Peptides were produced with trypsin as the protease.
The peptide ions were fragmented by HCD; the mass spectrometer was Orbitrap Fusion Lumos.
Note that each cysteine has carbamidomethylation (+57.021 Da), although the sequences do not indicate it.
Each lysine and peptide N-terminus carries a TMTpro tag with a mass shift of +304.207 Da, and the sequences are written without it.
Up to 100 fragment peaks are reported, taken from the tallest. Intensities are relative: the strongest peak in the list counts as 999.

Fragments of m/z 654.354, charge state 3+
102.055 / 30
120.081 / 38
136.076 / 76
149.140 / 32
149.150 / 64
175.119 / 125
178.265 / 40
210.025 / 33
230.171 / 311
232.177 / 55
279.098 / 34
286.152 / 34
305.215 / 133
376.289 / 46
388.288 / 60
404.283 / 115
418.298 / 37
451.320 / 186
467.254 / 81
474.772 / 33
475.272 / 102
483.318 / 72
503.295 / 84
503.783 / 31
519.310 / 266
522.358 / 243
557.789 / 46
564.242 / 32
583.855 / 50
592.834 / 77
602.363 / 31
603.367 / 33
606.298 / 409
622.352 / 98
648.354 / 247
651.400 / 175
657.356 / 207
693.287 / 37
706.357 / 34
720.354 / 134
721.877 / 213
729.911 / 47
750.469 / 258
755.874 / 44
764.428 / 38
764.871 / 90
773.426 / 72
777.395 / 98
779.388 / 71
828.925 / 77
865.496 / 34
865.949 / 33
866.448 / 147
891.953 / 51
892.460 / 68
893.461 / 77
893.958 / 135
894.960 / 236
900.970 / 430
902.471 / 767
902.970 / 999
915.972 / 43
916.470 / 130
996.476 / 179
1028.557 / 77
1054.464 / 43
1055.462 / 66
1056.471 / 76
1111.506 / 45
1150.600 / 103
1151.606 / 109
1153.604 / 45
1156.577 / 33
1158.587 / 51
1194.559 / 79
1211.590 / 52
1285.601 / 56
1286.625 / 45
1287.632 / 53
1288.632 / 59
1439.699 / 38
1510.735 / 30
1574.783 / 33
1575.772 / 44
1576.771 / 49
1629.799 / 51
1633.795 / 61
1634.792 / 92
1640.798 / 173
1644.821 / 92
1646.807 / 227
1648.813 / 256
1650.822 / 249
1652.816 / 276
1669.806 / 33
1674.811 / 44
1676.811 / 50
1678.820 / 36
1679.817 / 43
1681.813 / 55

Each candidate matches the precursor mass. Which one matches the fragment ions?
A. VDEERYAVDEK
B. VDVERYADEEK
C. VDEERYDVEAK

The answer is C.

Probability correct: 0.99
Assignments:
606.30  b7++
519.31  b2
750.47  y4
648.35  b3
522.36  y2
721.88  y9++
657.36  y8++
451.32  y1
651.40  y3
720.35  b9++
305.22  whole tag
916.47  b5-NH3
404.28  b1
777.40  b4
467.25  b5++
1194.56  b7-NH3
592.83  y7++
1028.56  y6
136.08  imm(Y)
779.39  y10++
1211.59  b7
376.29  a1
755.87  b10++
1439.70  b9
865.50  y5
564.24  ERYD internal
1510.74  b10
102.06  imm(E)